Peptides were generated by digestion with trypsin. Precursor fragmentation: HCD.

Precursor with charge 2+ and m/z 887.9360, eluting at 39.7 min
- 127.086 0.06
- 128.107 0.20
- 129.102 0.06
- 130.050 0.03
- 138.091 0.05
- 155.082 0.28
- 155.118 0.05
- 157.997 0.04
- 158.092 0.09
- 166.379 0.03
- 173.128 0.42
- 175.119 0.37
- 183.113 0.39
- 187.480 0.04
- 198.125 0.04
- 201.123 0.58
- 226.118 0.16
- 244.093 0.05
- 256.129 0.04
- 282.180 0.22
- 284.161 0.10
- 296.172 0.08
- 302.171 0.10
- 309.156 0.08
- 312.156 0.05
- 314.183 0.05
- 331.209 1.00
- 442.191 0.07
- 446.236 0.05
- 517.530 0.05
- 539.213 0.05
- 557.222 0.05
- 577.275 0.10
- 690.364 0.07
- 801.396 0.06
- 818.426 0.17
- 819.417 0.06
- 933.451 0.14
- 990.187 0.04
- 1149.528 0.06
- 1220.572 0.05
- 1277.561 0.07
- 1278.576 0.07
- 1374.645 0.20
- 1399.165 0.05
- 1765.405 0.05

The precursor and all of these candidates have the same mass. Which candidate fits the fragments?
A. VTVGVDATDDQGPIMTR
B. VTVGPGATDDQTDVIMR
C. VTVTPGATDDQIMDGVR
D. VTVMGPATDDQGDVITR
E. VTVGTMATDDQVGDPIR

The answer is C, VTVTPGATDDQIMDGVR.

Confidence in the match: confident
Interpreted peaks:
y3+ 331.209
b2+ 201.123
a2+ 173.128
b2-H2O+ 183.113
y1+ 175.119
int(PG) 155.082
b3-H2O+ 282.180
y13+ 1374.645
y7+ 818.426
int(PGA) 226.118
y8+ 933.451
int(TVT-H2O) 284.161
int(TVT) 302.171
y5+ 577.275
y1-NH3+ 158.092
y6+ 690.364
y12+ 1277.561
int(PG-CO) 127.086
y10+ 1149.528
y7-NH3+ 801.396
y4+ 446.236
y3-NH3+ 314.183
y11+ 1220.572
int(PGATDD) 557.222
int(DQ) 244.093
int(TPG) 256.129